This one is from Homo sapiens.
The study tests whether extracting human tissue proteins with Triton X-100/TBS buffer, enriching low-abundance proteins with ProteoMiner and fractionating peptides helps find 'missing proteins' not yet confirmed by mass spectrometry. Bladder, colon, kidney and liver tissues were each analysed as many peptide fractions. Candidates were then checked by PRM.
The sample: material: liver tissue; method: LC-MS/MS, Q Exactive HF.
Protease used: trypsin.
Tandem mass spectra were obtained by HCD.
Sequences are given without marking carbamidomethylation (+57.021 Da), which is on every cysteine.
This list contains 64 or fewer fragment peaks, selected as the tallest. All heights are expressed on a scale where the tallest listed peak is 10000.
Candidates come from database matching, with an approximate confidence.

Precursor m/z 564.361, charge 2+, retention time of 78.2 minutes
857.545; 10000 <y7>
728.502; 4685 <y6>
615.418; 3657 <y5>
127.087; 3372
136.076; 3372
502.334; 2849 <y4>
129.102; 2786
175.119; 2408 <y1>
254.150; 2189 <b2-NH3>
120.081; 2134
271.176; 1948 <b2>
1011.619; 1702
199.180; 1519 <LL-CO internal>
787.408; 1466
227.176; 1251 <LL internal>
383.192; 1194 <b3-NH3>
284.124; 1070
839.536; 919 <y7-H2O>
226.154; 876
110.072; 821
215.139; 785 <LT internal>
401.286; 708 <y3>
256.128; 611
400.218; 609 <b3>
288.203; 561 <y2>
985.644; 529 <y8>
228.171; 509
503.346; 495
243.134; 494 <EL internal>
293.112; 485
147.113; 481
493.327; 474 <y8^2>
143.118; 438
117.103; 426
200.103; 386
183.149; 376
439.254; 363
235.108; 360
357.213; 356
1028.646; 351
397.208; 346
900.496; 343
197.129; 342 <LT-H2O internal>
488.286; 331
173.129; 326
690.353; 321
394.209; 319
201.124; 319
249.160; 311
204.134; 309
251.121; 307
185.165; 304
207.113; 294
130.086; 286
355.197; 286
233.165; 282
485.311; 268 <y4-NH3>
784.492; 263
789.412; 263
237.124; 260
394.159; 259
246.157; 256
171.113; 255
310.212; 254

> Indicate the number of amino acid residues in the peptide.
It has 9 residues.

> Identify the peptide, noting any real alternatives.
(+43.01)-VKELLTLIR
P(correct): 0.99
Could also be: -